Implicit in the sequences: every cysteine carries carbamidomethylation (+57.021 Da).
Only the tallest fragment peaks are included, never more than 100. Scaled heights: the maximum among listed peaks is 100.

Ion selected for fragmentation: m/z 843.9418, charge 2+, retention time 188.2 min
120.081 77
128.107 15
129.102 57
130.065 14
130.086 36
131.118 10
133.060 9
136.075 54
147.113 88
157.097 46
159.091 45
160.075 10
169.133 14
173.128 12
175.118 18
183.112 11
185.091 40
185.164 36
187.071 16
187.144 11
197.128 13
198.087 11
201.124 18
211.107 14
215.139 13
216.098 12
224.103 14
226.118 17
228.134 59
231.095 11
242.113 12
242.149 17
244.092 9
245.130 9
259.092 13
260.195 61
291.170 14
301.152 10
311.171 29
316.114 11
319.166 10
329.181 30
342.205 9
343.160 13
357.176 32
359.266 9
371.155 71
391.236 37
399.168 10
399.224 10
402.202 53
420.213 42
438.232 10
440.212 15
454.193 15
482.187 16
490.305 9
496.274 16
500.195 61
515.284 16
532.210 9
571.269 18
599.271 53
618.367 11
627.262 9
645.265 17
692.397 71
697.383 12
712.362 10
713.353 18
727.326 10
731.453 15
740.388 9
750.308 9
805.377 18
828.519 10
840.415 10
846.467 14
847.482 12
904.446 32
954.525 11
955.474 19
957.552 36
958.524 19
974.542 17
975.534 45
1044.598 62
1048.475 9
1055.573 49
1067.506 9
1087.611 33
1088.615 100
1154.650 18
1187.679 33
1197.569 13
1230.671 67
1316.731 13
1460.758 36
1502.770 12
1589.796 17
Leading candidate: PSGEEVLQ(deam)DIQVMLK
Match confidence: 55%
Other candidates: PSGEEVLQDIQVMLK with an M+1 precursor (prob. 35%)
The 1 Da shift has two readings: isotope or deamidation.
Source protein: DNA replication licensing factor MCM5 (MCM5, P33992) | Position in protein: 115-129 | Neutral mass: 1685.869 Da
Labelled peaks (best match):
m/z 129.102: y1-18
m/z 130.086: y1-17
m/z 147.113: y1
m/z 157.097: a2
m/z 185.091: b2
m/z 224.103: b3-18
m/z 242.113: b3
m/z 260.195: y2
m/z 316.114: int(GEE)
m/z 342.205: int(EVL)
m/z 343.160: a4
m/z 357.176: int(DIQ)
m/z 371.155: b4
m/z 391.236: y3
m/z 482.187: b5-18
m/z 490.305: y4
m/z 500.195: b5
m/z 571.269: a6
m/z 599.271: b6
m/z 618.367: y5
m/z 712.362: b7
m/z 731.453: y6
m/z 846.467: y7
m/z 975.534: y8
m/z 1088.615: y9
m/z 1187.679: y10
m/z 1197.569: b11
m/z 1316.731: y11
m/z 1502.770: y13
m/z 1589.796: y14

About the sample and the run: The biological material was derived from Homo sapiens. Sample details: material: cultured cells; medium: RPMI 1640 with 10% fetal calf serum. The peptides come from proteins digested with trypsin. The fragmentation method was HCD.